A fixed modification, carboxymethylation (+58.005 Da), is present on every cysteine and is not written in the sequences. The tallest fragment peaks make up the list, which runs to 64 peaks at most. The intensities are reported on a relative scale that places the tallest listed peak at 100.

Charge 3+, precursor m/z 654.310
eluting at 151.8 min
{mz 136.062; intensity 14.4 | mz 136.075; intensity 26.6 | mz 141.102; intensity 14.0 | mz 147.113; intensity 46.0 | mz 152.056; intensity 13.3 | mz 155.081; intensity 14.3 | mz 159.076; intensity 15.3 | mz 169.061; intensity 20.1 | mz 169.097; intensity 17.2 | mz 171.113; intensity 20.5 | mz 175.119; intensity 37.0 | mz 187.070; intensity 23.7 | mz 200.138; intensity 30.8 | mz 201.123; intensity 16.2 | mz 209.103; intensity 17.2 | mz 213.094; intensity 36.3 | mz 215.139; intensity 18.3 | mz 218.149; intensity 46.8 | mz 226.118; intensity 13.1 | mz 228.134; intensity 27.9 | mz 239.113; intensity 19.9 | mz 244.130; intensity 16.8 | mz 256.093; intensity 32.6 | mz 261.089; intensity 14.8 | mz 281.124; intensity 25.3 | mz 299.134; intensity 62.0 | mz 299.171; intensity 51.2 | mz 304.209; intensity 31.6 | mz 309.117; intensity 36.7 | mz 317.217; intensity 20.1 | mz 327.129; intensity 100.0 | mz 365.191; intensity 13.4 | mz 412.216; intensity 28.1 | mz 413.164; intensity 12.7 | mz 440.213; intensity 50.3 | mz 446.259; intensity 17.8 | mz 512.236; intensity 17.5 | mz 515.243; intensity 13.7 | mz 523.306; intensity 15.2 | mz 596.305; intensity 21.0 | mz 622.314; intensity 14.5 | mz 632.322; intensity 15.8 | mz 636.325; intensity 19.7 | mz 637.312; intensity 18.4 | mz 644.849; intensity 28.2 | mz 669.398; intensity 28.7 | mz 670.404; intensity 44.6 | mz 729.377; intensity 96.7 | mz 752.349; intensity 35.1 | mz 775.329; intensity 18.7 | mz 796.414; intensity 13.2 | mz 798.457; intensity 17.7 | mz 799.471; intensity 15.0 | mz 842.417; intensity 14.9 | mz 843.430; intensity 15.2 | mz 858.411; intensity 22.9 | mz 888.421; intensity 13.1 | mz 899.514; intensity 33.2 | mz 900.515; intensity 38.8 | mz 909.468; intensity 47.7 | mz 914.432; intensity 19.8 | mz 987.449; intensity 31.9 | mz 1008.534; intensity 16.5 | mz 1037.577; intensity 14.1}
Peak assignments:
ion	m/z
y1+	147.113
a2+	159.076
b2-H2O+	169.061
b2+	187.070
y2-H2O+	200.138
y2-NH3+	201.123
y2+	218.149
b3-H2O+	256.093
y3+	317.217
b4-H2O+	327.129
y7++	365.191
internal-EEPG	413.164
b5-H2O+	440.213
y4+	446.259
internal-PGEEV	512.236
y12++	622.314
y6+	632.322
y7+	729.377
y14++	752.349
b8+	775.329
y8+	858.411
y9+	987.449
Best candidate: EGSALMEGAKEEPGEEVAK (confidence 0.99)
Mods: none
Calculated monoisotopic mass: 1959.9095 Da
Intensity explained: 41%
Source protein: Band 4.1-like protein 3 (EPB41L3, U3FRC1)
Residues: 894-912
Species: Callithrix jacchus
Order not fixed by the main ion series: E1-G2, S3-L5, M6-E7, A9-K10, G14-E15
Probable second peptide in the scan: VAQVAEITYGQK [z=2] - b2+ 171.113, b3+ 299.171, y5+ 596.305, y8+ 909.468, y9+ 1008.534

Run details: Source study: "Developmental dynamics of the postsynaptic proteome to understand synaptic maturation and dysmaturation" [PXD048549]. The study covers Callithrix jacchus and Mus musculus. Sample details: health: normal; time: adult; extract: postsynaptic density fraction. The proteins were cleaved with trypsin. Mass spectrometer: Q Exactive HF-X. Fragmentation method: HCD.